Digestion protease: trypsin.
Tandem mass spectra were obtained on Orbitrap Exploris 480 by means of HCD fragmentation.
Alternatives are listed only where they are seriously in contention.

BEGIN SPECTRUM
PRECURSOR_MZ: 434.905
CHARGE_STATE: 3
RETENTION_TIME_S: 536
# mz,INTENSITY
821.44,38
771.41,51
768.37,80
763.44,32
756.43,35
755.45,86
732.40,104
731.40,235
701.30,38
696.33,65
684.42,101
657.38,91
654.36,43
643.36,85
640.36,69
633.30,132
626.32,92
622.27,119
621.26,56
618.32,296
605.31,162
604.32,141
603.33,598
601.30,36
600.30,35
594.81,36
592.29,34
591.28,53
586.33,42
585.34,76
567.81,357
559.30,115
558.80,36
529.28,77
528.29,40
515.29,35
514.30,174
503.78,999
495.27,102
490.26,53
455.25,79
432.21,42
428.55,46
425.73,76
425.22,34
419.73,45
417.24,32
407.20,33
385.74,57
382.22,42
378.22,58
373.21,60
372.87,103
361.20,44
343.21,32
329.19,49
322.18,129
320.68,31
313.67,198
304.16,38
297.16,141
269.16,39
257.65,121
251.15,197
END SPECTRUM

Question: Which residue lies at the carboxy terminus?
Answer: R (arginine).

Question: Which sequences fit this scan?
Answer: PAQPAGPRPNAAR
Confidence: confident, 99%
Not ruled out: none found

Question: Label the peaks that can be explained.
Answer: y5 (528.29), y8++ (419.73), y9++ (455.25), y10++ (503.78), y11++ (567.81), y12++ (603.33), b3 (297.16), b11++ (529.28), y8-NH3 (821.44), y10-NH3++ (495.27), y11-NH3++ (559.30), a3 (269.16), int(AGPR) (382.22)

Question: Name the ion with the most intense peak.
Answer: For m/z 503.78, the assignment is y10++: the last 10 residues (PAGPRPNAAR), charge 2+.

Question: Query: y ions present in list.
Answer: y5, y8, y9, y10, y11 and y12.

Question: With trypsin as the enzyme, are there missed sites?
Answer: There are none.